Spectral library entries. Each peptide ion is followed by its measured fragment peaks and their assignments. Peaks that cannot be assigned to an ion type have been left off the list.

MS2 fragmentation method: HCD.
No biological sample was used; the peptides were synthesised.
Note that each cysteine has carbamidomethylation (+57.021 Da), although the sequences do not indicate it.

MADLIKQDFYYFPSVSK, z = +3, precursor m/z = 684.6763
120.081	28	imm F
129.102	9	y1-H2O
136.076	82	imm Y
175.090	28	a2
203.085	26	b2
234.144	9	y2
283.144	9	int FY-CO
311.138	7	int FY
318.111	22	b3
332.687	9	y6 2+
403.201	8	a4
414.219	9	y7 2+
431.194	16	b4
458.233	11	b8 2+
495.750	10	y8 2+
517.298	98	y5
519.254	14	int KQDF
531.765	10	b9 2+
544.280	19	b5
613.298	11	b10 2+
664.367	77	y6
682.319	17	y11-NH3 2+
694.827	7	b11 2+
754.873	23	y12 2+
811.415	22	y13 2+
827.429	100	y7
867.958	14	y14 2+
915.461	22	b8
925.473	60	y15 2+
960.993	39	y16 2+
990.492	41	y8
1062.528	48	b9
1225.593	27	b10
1388.645	9	b11
Match confidence: high

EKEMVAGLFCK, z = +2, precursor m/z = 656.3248
129.102	3	y1-H2O
147.113	1	y1
240.134	9	b2-H2O
258.145	2	b2
307.143	2	y2
369.174	2	b3-H2O
387.188	3	b3
454.212	3	y3
500.219	2	b4-H2O
518.231	1	b4
591.805	5	y10 2+
599.286	3	b5-H2O
617.294	3	b5
624.318	7	y5
647.320	100	precursor-H2O 2+
670.326	2	b6-H2O
688.333	2	b6
695.354	12	y6
794.424	6	y7
925.464	6	y8
1054.507	10	y9
1165.548	1	b10
Match confidence: high

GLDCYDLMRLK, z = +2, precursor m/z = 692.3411
129.102	14	y1-H2O
130.086	4	y1-NH3
143.118	26	a2
147.113	14	y1
171.113	19	b2
260.196	14	y2
276.065	9	int DC
286.140	17	b3
416.298	23	y3
439.128	4	int DCY
446.170	11	b4
547.338	25	y4
549.775	90	y8 2+
562.746	11	b9 2+
581.238	5	a5
598.779	6	y9-NH3 2+
607.288	100	y9 2+
609.233	7	b5
619.292	4	b10 2+
660.422	40	y5
663.830	10	y10 2+
683.335	21	precursor-H2O 2+
683.832	28	precursor-NH3 2+
724.262	17	b6
775.449	53	y6
837.346	7	b7
938.513	38	y7
1098.540	17	y8
1124.488	16	b9
1213.569	27	y9
1237.578	13	b10
Match confidence: high

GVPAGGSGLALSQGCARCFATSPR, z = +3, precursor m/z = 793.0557
129.102	5	a2
141.102	5	int PA-CO
157.097	1	b2
169.097	6	int PA
226.118	2	int PAG
254.149	1	b3
283.140	2	int PAGG
370.172	1	int PAGGS
641.793	1	y11 2+
705.819	1	y12 2+
741.025	100	y22 3+
749.337	5	y13 2+
805.879	5	y14 2+
841.398	9	y15 2+
897.939	2	y16 2+
926.451	7	y17 2+
969.968	4	y18 2+
998.478	5	y19 2+
1026.989	24	y20 2+
1062.506	12	y21 2+
1111.033	9	y22 2+
Match confidence: high